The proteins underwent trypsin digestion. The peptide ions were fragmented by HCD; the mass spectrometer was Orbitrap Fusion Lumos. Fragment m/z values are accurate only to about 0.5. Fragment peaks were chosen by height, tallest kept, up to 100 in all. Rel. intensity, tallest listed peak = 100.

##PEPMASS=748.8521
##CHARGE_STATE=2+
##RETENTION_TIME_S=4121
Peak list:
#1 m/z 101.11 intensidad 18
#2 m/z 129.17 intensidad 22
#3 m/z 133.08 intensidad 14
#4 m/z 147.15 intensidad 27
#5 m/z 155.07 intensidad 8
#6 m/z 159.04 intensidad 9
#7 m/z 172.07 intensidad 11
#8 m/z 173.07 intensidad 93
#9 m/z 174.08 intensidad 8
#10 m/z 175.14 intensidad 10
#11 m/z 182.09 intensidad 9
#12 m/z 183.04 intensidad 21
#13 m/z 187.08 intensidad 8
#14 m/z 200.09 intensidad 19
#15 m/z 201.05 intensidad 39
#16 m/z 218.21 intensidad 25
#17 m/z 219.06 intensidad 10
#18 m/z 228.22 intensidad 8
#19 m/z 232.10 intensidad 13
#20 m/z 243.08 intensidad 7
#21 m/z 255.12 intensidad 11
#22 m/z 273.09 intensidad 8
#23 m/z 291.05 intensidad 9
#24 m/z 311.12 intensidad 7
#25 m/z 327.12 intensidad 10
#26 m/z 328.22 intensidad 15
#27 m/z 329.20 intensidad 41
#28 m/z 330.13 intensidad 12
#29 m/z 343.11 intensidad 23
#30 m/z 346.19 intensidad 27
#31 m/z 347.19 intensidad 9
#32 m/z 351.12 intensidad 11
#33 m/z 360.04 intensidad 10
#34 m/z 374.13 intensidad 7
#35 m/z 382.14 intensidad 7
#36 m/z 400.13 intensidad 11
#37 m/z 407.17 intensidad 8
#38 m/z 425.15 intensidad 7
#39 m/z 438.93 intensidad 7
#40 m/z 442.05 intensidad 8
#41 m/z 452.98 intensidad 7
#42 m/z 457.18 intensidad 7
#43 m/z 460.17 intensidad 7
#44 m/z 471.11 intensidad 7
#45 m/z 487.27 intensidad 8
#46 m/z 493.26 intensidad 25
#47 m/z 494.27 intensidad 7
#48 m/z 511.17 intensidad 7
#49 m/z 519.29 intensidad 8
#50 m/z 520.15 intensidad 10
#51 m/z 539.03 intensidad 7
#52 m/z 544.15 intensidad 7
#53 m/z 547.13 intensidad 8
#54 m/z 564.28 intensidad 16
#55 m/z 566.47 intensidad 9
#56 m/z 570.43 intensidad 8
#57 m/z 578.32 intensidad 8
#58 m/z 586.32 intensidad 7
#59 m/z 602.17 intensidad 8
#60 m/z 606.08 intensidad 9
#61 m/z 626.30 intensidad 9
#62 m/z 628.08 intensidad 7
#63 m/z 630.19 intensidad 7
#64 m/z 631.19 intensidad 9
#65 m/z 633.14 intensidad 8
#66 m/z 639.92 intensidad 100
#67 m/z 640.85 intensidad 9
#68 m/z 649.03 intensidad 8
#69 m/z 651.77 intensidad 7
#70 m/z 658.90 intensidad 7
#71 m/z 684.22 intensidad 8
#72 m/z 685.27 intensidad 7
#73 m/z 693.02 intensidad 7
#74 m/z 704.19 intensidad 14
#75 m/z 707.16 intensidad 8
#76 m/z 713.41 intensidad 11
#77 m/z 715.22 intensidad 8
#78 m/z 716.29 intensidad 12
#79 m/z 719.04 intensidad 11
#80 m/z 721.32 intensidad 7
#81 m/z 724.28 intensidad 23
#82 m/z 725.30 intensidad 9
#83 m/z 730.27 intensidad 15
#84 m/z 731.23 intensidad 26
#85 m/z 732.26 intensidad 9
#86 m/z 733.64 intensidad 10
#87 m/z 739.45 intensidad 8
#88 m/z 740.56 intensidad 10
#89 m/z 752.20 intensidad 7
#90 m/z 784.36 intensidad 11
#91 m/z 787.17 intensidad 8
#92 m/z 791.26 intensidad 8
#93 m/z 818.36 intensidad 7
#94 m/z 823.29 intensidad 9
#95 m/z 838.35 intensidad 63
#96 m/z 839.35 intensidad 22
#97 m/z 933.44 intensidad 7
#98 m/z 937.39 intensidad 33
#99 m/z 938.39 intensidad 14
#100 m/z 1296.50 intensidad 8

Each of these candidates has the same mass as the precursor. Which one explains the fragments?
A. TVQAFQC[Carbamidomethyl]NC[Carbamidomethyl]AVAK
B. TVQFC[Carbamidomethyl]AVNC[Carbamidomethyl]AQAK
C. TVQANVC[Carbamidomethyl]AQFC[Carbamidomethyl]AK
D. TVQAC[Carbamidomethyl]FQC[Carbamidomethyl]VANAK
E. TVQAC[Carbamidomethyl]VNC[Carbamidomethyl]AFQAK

E (TVQAC[Carbamidomethyl]VNC[Carbamidomethyl]AFQAK). A count of matched b and y ions gives 8 for A, 9 for B, 8 for C, 9 for D and 15 for E.

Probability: 0.99
Interpreted peaks:
173.07: a2
838.35: y7
329.20: b3
201.05: b2
937.39: y8
346.19: y3
147.15: y1
218.21: y2
493.26: y4
724.28: y6
129.17: y1-H2O
839.35: y7 iso1
183.04: b2-H2O
200.09: y2-H2O
564.28: y5
328.22: y3-H2O
938.39: y8 iso1
400.13: b4
725.30: y6 iso1
649.03: y11++
1296.50: y11
494.27: y4 iso1
382.14: b4-H2O
933.44: b8
311.12: b3-H2O